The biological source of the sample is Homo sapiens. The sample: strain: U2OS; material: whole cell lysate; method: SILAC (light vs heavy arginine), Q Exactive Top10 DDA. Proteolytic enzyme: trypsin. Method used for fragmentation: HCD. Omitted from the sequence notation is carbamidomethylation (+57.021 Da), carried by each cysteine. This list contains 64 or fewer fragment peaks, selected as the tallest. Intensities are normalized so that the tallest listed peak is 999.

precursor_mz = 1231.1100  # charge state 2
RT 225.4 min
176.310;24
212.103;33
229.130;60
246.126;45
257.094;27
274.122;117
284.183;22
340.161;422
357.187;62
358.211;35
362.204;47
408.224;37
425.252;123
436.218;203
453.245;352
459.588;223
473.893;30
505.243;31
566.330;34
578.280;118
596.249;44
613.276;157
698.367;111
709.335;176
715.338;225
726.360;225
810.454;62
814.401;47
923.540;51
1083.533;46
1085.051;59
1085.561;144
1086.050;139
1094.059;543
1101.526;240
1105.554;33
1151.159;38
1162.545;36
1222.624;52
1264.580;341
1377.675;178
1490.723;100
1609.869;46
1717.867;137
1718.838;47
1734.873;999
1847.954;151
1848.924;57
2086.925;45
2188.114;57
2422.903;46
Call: LCPGGQLPFLLYGTEVHTDTNK with an M+1 precursor
Confidence in the match: 90%
Theoretical neutral mass: 2459.2155 Da
Explained intensity: 72%
From protein: Chloride intracellular channel protein 1 (CLIC1, O00299)
Position in protein: 58-79
Species: Homo sapiens
Precursor neutral mass: 2460.205 Da (M+1 peak)
Order not fixed by the main ion series: L1-C2, P3-Q6, P8-L10, G13-E15, T18-D19, T20-K22
Ion assignments:
1734.873	y15
1094.059	y20 2+
340.161	int. PGGQ
453.245	int. PGGQL
1264.580	y11
1101.526	y10
715.338	y6
726.360	b7
1377.675	y12
709.335	b7-NH3
613.276	b6
1847.954	y16
1085.561	y20-H2O 2+ M+1
578.280	y5
274.122	b2
698.367	a7
1085.051	y20-H2O 2+
814.401	y7
362.204	y3
246.126	a2
596.249	b6-NH3
358.211	int. LPF
212.103	int. PGG